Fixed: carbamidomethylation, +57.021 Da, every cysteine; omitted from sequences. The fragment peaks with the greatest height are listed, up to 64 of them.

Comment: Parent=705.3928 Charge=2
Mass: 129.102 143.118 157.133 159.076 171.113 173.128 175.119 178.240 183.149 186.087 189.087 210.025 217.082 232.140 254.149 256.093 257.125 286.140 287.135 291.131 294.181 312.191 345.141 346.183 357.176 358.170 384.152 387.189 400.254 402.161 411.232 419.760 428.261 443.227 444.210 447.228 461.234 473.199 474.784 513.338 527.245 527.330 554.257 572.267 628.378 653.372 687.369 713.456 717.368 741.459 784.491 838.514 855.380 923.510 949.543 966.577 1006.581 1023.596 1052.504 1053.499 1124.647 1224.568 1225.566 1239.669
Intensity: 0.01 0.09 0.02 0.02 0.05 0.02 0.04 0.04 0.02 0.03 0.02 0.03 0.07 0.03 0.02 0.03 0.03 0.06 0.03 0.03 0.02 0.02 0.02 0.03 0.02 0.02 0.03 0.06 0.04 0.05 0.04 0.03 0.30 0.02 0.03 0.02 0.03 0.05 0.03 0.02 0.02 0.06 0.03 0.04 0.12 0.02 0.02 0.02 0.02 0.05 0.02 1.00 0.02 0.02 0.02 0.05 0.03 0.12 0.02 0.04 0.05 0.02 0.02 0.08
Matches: {"AVDTGQPITVPVGR": "almost certain"}
Mods: none; Formula: C61H104N18O20; Calculated monoisotopic mass: 1408.7674 Da; Bond coverage: 11 of 13; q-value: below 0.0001; Neutral mass: 1408.771 Da
Peak labels: 143.118 a(2)+, 159.076 int. TG, 171.113 b(2)+, 175.119 y(1)+, 186.087 int. GQ, 189.087 int. DT-CO, 217.082 int. DT, 232.140 y(2)+, 254.149 int. PVG, 286.140 b(3)+, 287.135 int. TGQ, 294.181 int. PIT-H2O, 312.191 int. PIT, 387.189 b(4)+, 402.161 int. DTGQ, 411.232 y(4)-NH3+, 419.760 y(8)++, 428.261 y(4)+, 444.210 b(5)+, 474.784 y(9)-H2O++, 527.330 y(5)+, 554.257 b(6)-H2O+, 572.267 b(6)+, 628.378 y(6)+, 741.459 y(7)+, 838.514 y(8)+, 949.543 y(9)-NH3+, 966.577 y(9)+, 1023.596 y(10)+, 1124.647 y(11)+, 1239.669 y(12)+

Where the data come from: The sample material stems from Moorella thermoacetica ATCC 39073. Proteomics of the Moorella thermoacetica-CdS photosynthetic biohybrid system, aiming to clarify electron transport, CO2 fixation and energy production. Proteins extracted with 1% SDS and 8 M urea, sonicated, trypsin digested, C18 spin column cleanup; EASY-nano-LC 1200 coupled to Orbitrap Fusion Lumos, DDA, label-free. Sample details: strain: ATCC 39073. The proteins had been digested by trypsin. Data were collected with HCD fragmentation on Orbitrap Fusion Lumos.